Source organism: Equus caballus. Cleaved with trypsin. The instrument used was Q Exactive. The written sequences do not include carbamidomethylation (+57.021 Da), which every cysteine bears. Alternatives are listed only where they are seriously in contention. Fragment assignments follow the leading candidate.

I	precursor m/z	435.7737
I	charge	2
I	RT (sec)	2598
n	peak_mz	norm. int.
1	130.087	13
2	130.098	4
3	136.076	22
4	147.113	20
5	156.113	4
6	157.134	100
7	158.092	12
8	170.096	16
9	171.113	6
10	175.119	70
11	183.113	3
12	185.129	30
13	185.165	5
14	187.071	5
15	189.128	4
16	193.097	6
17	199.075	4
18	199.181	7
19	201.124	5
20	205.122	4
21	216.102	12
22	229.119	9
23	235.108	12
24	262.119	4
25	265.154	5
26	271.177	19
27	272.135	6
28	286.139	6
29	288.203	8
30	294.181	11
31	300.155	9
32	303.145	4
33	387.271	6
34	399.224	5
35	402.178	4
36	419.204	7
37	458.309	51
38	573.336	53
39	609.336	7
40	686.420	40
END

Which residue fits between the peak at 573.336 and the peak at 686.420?
The step is 113.084; leucine or isoleucine (L/I) has residue mass 113.084 and matches it.

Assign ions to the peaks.
y1 at 175.119 | y2 at 288.203 | y3 at 387.271 | y4 at 458.309 | y5 at 573.336 | y6 at 686.420 | b2 at 185.129 | y1-17 at 158.092 | y2-17 at 271.177 | a2 at 157.134 | internal AV at 171.113 | internal DA at 187.071 | internal ID-28 at 201.124 | internal ID at 229.119 | internal DAV at 286.139 | internal IDA at 300.155 | internal IDAV at 399.224

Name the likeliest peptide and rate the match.
ALIDAVIR
Certainty: almost certain, 99%

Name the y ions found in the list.
y1, y2, y3, y4, y5 and y6.